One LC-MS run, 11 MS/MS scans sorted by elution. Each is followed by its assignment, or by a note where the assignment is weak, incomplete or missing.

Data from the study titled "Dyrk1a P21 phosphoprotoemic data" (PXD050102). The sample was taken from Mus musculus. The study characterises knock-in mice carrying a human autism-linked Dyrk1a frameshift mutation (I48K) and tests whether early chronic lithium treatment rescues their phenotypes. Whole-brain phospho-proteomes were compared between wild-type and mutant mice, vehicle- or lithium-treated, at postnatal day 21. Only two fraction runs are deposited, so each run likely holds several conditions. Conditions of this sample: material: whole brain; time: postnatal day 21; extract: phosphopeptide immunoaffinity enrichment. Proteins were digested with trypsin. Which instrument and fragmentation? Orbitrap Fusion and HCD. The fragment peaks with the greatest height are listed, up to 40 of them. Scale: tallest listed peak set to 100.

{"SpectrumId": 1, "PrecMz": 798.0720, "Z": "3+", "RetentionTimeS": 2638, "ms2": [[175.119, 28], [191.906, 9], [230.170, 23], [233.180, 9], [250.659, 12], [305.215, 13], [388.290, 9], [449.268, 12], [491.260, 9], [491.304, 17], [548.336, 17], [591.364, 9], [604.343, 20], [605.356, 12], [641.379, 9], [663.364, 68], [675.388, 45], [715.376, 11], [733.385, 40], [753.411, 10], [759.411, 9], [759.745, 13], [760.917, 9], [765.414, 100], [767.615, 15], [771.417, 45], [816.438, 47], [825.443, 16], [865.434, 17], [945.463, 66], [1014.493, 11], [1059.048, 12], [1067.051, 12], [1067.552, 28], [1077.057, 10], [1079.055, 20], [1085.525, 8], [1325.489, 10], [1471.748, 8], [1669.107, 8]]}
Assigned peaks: 175.119 y1 +R, 604.343 y5, 733.385 y6 +E, 945.463 y8 +PD, 865.434 y13(2+), 449.268 b2 +(+304.21)-GS, 548.336 b3 +V, 663.364 b4 +N(+0.98), 605.356 b7(2+) +GGK(+304.21), 715.376 y6-H2O, 1014.493 y9-H3PO4, 1085.525 y10-H3PO4, 759.411 y11-H3PO4(2+), 816.438 y13-H3PO4(2+), 675.388 b9-H3PO4(2+), 765.414 precursor-H3PO4(3+), 305.215 intact tag
Peptide: (+304.21)-GSVN(+0.98)GGK(+304.21)AS(+79.97)PDESQTLR [probable]
Calculated mass: 2391.1928 Da
From protein: Disks large-associated protein 1 (Dlgap1, Q9D415)
Protein's organism: Mus musculus
Neutral mass: 2391.194 Da
Stretches of unproven order: G1-S2, G5-K7, A8-S9, P10-D11, S13-L16

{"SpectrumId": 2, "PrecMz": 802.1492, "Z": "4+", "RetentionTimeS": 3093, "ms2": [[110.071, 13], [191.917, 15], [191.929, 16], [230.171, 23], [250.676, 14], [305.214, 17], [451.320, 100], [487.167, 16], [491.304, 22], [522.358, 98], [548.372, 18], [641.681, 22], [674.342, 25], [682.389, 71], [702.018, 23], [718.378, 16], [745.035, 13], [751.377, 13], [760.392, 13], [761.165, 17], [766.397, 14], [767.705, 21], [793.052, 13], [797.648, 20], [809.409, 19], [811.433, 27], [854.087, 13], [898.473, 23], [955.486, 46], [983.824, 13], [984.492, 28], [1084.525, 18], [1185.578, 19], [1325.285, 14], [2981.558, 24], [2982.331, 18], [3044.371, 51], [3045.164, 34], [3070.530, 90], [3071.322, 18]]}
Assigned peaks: 451.320 y1 +K(+304.21), 522.358 y2 +A, 682.389 y3 +C(+57.02), 811.433 y4 +Q(+0.98), 898.473 y5 +S, 955.486 y6 +G, 1084.525 y7 +E, 1185.578 y8 +T, 760.392 b7(2+), 674.342 b11(3+), 797.648 precursor-H2O(4+), 305.214 intact tag
Peptide: (+304.21)-RS(+79.97)SEDK(+304.21)QEMLQTEGSQ(+0.98)C(+57.02)AK(+304.21) [probable]
Calculated mass: 3204.5614 Da
From protein: V-type proton ATPase subunit H (Atp6v1h, Q8BVE3)
Protein's organism: Mus musculus
Neutral mass: 3204.568 Da
Stretches of unproven order: R1-Q7, E8-Q11

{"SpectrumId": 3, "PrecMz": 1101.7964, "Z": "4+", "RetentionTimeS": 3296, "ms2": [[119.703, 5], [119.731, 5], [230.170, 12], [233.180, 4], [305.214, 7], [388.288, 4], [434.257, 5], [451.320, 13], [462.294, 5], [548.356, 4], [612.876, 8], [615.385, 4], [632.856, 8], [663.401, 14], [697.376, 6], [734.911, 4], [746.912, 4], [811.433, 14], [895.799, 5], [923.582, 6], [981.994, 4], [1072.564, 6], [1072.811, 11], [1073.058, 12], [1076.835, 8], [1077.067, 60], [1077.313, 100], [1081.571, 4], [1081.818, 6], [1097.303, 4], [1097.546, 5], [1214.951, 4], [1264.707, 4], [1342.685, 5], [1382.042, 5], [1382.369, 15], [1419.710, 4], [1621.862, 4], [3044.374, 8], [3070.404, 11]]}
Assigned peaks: 451.320 y1 +K(+304.21), 663.401 y3 +PD, 548.356 y4(2+) +K(+304.21), 612.876 y5(2+) +E, 734.911 y7(2+) +ED, 434.257 b1 +(+304.21)-E, 923.582 b3 +GK(+304.21), 462.294 b3(2+), 1264.707 b6 +PED, 632.856 b6(2+), 697.376 b7(2+) +E, 746.912 b8(2+) +V, 1621.862 b9 +E, 811.433 b9(2+), 981.994 b12(2+) +PED, 1342.685 y15-H3PO4(2+), 1077.067 precursor-H3PO4(4+), 1097.303 precursor-NH3(4+), 305.214 intact tag, 1077.313 precursor-H3PO4(4+) isotope, 1097.546 precursor-NH3(4+) isotope
Peptide: (+304.21)-EGK(+304.21)PEDEVEPEDEEK(+304.21)S(+79.97)DEDEK(+304.21)PDK(+304.21) selected as M+1 [secure]
Calculated mass: 4402.1907 Da
From protein: Transcription elongation factor A protein-like 3 (Tceal3, Q8R0A5)
Protein's organism: Mus musculus
Neutral mass: 4403.156 Da (M+1 peak)
Stretches of unproven order: G2-K3, P4-D6, P10-D12, E13-D17, E18-D19, P22-D23

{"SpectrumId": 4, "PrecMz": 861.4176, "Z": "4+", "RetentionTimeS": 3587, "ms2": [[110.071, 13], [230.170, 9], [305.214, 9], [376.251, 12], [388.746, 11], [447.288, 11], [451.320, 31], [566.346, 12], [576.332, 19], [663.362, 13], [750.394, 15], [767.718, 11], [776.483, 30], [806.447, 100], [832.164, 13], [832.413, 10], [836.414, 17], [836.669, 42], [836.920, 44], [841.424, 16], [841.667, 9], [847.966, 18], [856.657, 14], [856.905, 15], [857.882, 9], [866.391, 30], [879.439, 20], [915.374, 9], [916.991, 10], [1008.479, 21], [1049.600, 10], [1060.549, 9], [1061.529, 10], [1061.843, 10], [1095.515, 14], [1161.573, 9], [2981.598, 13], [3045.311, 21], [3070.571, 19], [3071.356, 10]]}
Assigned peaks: 451.320 y1 +K(+304.21), 566.346 y2 +D, 776.483 y4 +PL, 388.746 y4(2+), 1049.600 y6 +C(+57.02)L, 806.447 y11(2+), 376.251 b1 +(+304.21)-A, 447.288 b2 +A, 576.332 b3 +E, 663.362 b4 +S, 750.394 b5 +S, 879.439 b6 +E, 1008.479 b7 +E, 1095.515 b8 +S, 915.374 b14(2+), 847.966 y12-H3PO4(2+), 1060.549 y16-H3PO4(2+), 866.391 b14-H3PO4(2+), 836.414 precursor-H3PO4(4+), 856.657 precursor-NH3(4+), 110.071 immonium H, 305.214 intact tag, 836.669 precursor-H3PO4(4+) isotope, 836.920 precursor-H3PO4(4+) 2nd isotope, 856.905 precursor-NH3(4+) isotope
Peptide: (+304.21)-AAESSEESQSNSHT(+79.97)PPRPDC(+57.02)LPLDK(+304.21) selected as M+2 [probable]; or (+304.21)-AAESSEESQSNS(+79.97)HTPPRPDC(+57.02)LPLDK(+304.21) selected as M+2 [outside chance]; or (+304.21)-AAESSEESQS(+79.97)NSHTPPRPDC(+57.02)LPLDK(+304.21) selected as M+2 [outside chance]
Localization is not certain.
Calculated mass: 3439.6212 Da
From protein: Tyrosine-protein phosphatase non-receptor type 12 (Ptpn12, P35831)
Protein's organism: Mus musculus
Neutral mass: 3441.641 Da (M+2 peak)
Stretches of unproven order: Q9-T14, P15-D19, C20-L21, P22-L23

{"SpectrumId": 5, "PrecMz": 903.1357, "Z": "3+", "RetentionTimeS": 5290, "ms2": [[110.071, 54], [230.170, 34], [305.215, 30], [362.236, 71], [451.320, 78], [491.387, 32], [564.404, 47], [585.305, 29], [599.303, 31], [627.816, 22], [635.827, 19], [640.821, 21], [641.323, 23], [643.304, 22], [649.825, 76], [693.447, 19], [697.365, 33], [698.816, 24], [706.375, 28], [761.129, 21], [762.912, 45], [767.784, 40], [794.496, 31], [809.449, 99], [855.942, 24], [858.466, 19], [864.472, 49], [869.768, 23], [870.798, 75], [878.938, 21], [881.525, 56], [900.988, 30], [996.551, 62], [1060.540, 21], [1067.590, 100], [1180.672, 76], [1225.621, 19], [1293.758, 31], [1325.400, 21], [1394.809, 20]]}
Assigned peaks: 451.320 y1 +K(+304.21), 564.404 y2 +L, 693.447 y3 +E, 794.496 y4 +T, 881.525 y5 +S, 996.551 y6 +N(+0.98), 1067.590 y7 +A, 1180.672 y8 +L, 1293.758 y9 +L, 1394.809 y10 +T, 900.988 y14(2+), 362.236 b1 +(+304.21)-G, 809.449 b6-H3PO4, 698.816 b11-H2O(2+), 110.071 immonium H, 305.215 intact tag
Peptide: (+304.21)-GPPPSS(+79.97)PGDHTLLAN(+0.98)STELK(+304.21) [probable]
Calculated mass: 2706.3763 Da
From protein: Calmin (Clmn, Q8C5W0)
Protein's organism: Mus musculus
Neutral mass: 2706.385 Da
Stretches of unproven order: P2-S6, P7-H10

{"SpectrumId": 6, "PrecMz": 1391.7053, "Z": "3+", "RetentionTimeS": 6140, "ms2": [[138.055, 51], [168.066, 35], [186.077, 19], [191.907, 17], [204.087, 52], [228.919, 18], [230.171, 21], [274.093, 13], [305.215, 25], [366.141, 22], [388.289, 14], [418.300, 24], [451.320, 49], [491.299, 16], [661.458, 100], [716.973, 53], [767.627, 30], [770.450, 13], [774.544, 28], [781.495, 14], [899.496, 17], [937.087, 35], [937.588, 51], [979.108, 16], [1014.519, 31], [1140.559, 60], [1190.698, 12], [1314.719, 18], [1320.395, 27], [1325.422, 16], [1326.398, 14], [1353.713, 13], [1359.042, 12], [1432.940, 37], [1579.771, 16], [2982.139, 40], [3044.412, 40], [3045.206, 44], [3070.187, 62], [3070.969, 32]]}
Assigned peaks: 451.320 y1 +K(+304.21), 661.458 y3 +PL, 774.544 y4 +L, 1432.940 y7 +PEK(+304.21), 716.973 y7(2+), 781.495 y8(2+) +E, 937.087 y11(2+) +PLT, 418.300 b1 +(+304.21)-I, 770.450 b4 +TNH, 899.496 b5 +E, 1014.519 b6 +D, 1140.559 b8-H3PO4, 305.215 intact tag, 937.588 y11(2+) isotope
Peptide: (+304.21)-ITNHEDGS(+79.97)PVNEPNETT(+79.97)PLTEPEK(+304.21)LPLK(+304.21) selected as M+1 [favoured]; or (+304.21)-ITNHEDGS(+79.97)PVNEPNET(+79.97)TPLTEPEK(+304.21)LPLK(+304.21) selected as M+1 [outside chance]
Localization is not certain.
From protein: Neural cell adhesion molecule 2 (Ncam2, O35136)
Protein's organism: Mus musculus
Neutral mass: 4172.094 Da (M+1 peak)

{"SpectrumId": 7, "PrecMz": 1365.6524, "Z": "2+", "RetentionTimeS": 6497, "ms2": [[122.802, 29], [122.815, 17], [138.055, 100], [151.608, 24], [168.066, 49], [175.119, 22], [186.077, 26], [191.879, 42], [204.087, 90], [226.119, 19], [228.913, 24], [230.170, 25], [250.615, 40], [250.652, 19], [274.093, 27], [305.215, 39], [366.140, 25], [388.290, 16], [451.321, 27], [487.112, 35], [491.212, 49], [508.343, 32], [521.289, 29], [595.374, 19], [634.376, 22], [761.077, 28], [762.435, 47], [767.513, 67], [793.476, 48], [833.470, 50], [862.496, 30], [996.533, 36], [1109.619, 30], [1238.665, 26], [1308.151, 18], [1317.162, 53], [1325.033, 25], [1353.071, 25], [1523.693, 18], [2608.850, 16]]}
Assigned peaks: 451.321 y1 +K(+304.21), 508.343 y2 +G, 595.374 y3 +S, 793.476 y5 +PT, 521.289 b2 +(+304.21)-SE, 634.376 b3 +L, 762.435 b4 +Q, 833.470 b5 +A, 996.533 b6 +Y, 1109.619 b7 +I, 1238.665 b8 +E, 862.496 y6-H3PO4, 305.215 intact tag
Peptide: (+304.21)-SELQAYIEQC(+57.02)QDS(+79.97)PTSGK(+304.21) selected as M+1 [uncertain]; or (+304.21)-SELQAYIEQC(+57.02)Q(+0.98)DS(+79.97)PTSGK(+304.21) [outside chance]; or (+304.21)-SELQAYIEQ(+0.98)C(+57.02)QDS(+79.97)PTSGK(+304.21) [outside chance]
Either deamidation, or the instrument picked a heavier isotope.
From protein: Mucolipin-1 (Mcoln1, Q99J21)
Protein's organism: Mus musculus
Neutral mass: 2729.290 Da (M+1 peak)

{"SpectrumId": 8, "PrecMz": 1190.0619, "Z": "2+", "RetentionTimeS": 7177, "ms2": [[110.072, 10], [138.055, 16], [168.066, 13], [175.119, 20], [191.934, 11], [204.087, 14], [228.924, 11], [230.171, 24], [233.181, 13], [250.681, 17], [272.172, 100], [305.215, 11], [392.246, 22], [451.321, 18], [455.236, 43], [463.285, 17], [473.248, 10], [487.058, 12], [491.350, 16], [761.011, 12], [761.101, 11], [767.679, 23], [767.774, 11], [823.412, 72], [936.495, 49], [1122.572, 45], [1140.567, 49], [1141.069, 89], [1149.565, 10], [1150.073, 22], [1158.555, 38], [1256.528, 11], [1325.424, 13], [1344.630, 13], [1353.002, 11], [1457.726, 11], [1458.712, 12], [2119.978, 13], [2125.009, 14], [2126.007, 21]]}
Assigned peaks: 175.119 y1 +R, 272.172 y2 +P, 1256.528 y11, 392.246 b1 +(+304.21)-S, 463.285 b2 +A, 823.412 b6, 936.495 b7 +I, 1122.572 b8 +W, 455.236 y4-H3PO4, 1158.555 y11-H3PO4, 1344.630 y12-H3PO4, 1457.726 y13-H3PO4, 1140.567 precursor-H3PO4(2+), 305.215 intact tag, 1141.069 precursor-H3PO4(2+) isotope
Peptide: (+304.21)-SATSGDIWPGLSAYDNS(+79.97)PR selected as M+1 [probable]
Calculated mass: 2377.0912 Da
From protein: Bcl-2-associated transcription factor 1 (Bclaf1, Q8K019)
Protein's organism: Mus musculus
Neutral mass: 2378.109 Da (M+1 peak)
Stretches of unproven order: T3-D6, P9-S17

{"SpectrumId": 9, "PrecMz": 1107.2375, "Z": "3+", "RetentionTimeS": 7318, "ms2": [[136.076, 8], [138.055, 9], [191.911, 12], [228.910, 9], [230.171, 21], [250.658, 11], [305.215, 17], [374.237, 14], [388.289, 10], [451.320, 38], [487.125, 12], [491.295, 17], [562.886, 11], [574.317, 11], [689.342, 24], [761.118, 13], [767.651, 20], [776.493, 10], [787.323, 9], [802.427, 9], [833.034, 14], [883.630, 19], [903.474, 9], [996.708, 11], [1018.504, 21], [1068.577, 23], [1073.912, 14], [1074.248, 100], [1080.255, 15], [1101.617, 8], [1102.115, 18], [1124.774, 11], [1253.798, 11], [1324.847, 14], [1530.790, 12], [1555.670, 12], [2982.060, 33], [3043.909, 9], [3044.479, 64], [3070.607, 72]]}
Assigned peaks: 451.320 y1 +K(+304.21), 883.630 y2 +K(+304.21), 996.708 y3 +L, 1124.774 y4 +Q, 562.886 y4(2+), 1253.798 y5 +E, 1324.847 y6 +A, 776.493 y8(2+) +LN, 833.034 y9(2+) +I, 1101.617 y14(2+), 787.323 b4, 574.317 b3-H3PO4, 689.342 b4-H3PO4, 802.427 b5-H3PO4, 903.474 b6-H3PO4, 1018.504 b7-H3PO4, 1555.670 b12-H3PO4, 1073.912 precursor-H3PO4(3+), 136.076 immonium Y, 305.215 intact tag, 1074.248 precursor-H3PO4(3+) isotope, 1102.115 y14(2+) isotope
Peptide: (+304.21)-S(+79.97)AEDLTDGSYDDILNAEQLK(+304.21)K(+304.21) selected as M+2 [secure]
Calculated mass: 3316.6897 Da
From protein: Armadillo repeat-containing protein 10 (Armc10, Q9D0L7)
Protein's organism: Mus musculus
Neutral mass: 3318.691 Da (M+2 peak)
Stretches of unproven order: S1-D4, L5-D7, G8-D12, L14-N15

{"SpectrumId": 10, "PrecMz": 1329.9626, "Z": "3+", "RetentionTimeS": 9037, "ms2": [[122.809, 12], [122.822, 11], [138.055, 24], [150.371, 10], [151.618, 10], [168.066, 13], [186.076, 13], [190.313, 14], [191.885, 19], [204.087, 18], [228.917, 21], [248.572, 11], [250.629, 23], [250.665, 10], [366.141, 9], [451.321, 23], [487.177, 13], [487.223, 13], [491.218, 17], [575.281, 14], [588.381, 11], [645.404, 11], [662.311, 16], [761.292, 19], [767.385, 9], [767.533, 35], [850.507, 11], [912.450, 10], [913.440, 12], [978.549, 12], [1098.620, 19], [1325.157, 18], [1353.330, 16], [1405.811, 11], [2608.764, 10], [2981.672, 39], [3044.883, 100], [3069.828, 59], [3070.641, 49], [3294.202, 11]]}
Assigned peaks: 575.281 y5, 662.311 y6 +S, 912.450 y8 +HL, 850.507 b5, 978.549 b6 +Q, 1405.811 b10
Peptide: (+304.21)-LFLGDQTVNLPTSGPGT(+79.97)PDSIEGVS(+79.97)QHLSPESSR selected as M+1 [outside chance]; or (+304.21)-LFLGDQTVNLPTS(+79.97)GPGTPDSIEGVS(+79.97)QHLSPESSR selected as M+1 [outside chance]; or (+304.21)-LFLGDQTVNLPTSGPGTPDS(+79.97)IEGVS(+79.97)QHLSPESSR selected as M+1 [outside chance]; or (+304.21)-LFLGDQTVNLPTSGPGT(+79.97)PDS(+79.97)IEGVSQHLSPESSR selected as M+1 [outside chance]
Localization is not certain.
Neutral mass: 3986.866 Da (M+1 peak)

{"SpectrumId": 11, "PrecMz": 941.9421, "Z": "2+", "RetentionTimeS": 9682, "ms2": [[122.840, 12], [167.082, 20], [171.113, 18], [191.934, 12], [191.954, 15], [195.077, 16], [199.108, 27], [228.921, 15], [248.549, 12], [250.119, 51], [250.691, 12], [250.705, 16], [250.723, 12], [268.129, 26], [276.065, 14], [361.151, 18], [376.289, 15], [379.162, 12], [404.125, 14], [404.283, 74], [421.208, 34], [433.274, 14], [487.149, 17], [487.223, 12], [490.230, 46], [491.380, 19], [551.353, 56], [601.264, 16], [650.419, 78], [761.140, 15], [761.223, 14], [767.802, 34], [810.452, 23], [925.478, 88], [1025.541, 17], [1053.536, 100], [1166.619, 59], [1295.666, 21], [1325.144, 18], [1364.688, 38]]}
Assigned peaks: 421.208 y4, 404.283 b1 +(+304.21)-V, 551.353 b2 +F, 650.419 b3 +V, 810.452 b4 +C(+57.02), 925.478 b5 +D, 1053.536 b6 +Q, 1166.619 b7 +L, 1295.666 b8 +E, 490.230 y5-H3PO4, 1364.688 b9-H3PO4, 376.289 a1, 1025.541 a6, 171.113 int(PT-CO), 199.108 int(PT), 276.065 int(C(+57.02)D), 404.125 int(C(+57.02)DQ)
Peptide: (+304.21)-VFVC(+57.02)DQLES(+79.97)PTGF [secure]
Calculated mass: 1881.8545 Da
From protein: Calmin (Clmn, Q8C5W0)
Protein's organism: Mus musculus
Neutral mass: 1881.870 Da
Specificity: one end was not made by the enzyme
Stretches of unproven order: P10-F13